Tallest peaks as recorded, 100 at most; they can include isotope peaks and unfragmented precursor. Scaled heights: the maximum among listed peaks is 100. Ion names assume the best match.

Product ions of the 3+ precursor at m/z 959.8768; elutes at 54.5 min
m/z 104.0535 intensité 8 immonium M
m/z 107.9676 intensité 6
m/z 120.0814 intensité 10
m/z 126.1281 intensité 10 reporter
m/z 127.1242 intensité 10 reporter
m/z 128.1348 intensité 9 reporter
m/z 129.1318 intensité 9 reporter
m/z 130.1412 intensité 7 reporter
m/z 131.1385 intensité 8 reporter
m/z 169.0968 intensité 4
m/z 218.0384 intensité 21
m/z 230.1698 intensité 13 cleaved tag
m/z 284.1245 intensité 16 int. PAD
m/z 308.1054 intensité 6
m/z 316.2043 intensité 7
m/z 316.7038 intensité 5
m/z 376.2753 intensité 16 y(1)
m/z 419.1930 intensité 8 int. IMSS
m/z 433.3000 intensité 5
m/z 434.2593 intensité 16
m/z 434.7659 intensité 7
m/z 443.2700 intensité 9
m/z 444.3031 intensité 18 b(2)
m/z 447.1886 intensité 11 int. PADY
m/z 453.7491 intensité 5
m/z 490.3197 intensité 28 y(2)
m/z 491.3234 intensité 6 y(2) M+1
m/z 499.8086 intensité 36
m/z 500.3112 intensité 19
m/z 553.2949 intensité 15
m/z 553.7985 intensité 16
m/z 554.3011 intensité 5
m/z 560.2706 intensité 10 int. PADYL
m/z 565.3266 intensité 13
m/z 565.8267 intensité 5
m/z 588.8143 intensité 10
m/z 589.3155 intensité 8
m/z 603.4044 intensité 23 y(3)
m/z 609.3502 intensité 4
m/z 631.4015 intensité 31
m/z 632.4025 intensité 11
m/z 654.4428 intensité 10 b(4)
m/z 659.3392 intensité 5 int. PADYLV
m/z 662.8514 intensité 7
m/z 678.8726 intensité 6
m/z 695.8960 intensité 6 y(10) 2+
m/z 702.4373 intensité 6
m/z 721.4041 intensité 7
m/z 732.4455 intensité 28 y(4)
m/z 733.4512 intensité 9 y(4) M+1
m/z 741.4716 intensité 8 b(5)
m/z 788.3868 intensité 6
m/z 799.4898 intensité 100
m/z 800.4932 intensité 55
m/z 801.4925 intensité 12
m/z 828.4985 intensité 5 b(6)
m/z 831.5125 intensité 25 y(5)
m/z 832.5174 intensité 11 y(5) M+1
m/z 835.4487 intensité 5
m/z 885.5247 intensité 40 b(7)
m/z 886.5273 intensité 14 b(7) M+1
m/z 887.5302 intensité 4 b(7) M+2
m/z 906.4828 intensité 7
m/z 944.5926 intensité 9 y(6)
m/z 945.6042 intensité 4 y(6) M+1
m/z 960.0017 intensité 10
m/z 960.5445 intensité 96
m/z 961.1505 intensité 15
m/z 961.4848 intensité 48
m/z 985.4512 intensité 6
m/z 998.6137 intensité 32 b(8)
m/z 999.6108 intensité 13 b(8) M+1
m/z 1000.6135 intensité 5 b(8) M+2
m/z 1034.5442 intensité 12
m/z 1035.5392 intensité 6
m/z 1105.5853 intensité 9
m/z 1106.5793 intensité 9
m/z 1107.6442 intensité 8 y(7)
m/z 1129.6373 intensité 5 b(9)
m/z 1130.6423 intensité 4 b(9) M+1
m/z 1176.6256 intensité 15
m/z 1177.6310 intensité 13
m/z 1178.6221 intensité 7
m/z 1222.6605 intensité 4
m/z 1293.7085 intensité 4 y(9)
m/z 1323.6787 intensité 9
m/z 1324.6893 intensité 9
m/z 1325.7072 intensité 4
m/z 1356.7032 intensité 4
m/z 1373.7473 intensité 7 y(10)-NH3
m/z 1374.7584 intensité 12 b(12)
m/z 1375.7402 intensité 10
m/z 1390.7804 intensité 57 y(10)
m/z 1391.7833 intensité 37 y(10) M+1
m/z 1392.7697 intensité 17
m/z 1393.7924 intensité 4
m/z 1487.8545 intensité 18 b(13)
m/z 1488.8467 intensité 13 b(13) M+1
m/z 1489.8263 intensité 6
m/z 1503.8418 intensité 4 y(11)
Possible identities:
1. (tmt)-TIPLSSGIMSSALPADYLVEINK(tmt) (0.99)
Mods: a TMT 6/10/11-plex tag on the N-terminus and a TMT 6/10/11-plex tag on K23
Calculated monoisotopic mass: 2876.5975 Da
Share of listed intensity explained: 43%
Backbone bonds with an ion: 17 of 22
Source protein: Utrophin (Utrn, G3V7L1)
Observed mass: 2876.609 Da

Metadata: Organism: Rattus norvegicus. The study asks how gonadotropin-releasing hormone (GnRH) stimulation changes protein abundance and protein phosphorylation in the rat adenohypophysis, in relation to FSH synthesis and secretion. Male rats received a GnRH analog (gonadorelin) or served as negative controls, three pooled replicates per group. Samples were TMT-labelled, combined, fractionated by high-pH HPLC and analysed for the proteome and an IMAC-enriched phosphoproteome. Sample details: material: adenohypophysis; multiplexed conditions: negative control and GnRH (gonadorelin) treated. Cleaved with trypsin. Instrument: Q Exactive HF (fragmentation by HCD).